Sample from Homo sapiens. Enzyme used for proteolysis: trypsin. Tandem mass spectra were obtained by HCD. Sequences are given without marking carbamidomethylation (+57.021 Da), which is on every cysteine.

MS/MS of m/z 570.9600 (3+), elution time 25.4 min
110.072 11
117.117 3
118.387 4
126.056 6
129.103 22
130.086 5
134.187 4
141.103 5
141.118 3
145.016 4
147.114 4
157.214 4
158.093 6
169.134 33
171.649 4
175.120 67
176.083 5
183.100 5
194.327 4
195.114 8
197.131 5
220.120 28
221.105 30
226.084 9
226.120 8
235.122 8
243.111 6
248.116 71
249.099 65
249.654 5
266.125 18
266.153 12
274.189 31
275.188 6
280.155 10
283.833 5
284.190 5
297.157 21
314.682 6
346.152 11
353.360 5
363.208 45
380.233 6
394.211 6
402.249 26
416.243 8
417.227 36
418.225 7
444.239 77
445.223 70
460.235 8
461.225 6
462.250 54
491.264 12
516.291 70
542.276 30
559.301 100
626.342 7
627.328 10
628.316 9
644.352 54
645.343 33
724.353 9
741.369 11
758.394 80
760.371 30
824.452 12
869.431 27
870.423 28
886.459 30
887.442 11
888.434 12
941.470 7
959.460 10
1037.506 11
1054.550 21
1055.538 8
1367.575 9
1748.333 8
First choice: QHPVPPPAQNQNQVR via the M+1 peak
Reliability: low
Next best: QHPVPPPAQ[+0.9840]NQNQVR (low)
A deamidated peptide is hard to tell from a heavier isotope of the unmodified one.
Identified fragments under the best match:
ion	m/z
Imm-H	110.07
y1-NH3+	158.09
internal PV-CO	169.13
y1+	175.12
internal PP	195.11
internal PV	197.13
internal HP	235.12
internal QN	243.11
b2-H2O+	248.12
b2-NH3+	249.10
b2+	266.13
internal PPA	266.15
y2+	274.19
b5++	280.16
internal PAQ	297.16
b3-NH3+	346.15
internal PPPA	363.21
internal PPAQ	394.21
y3+	402.25
b4-H2O+	444.24
b4-NH3+	445.22
b4+	462.25
internal PPPAQ	491.26
y4+	516.29
b5-NH3+	542.28
b5+	559.30
y5-NH3+	627.33
y5+	644.35
y6-NH3+	741.37
y6+	758.39
b8+	824.45
y7-NH3+	869.43
y7+	886.46
y9-NH3+	1037.51
y9+	1054.55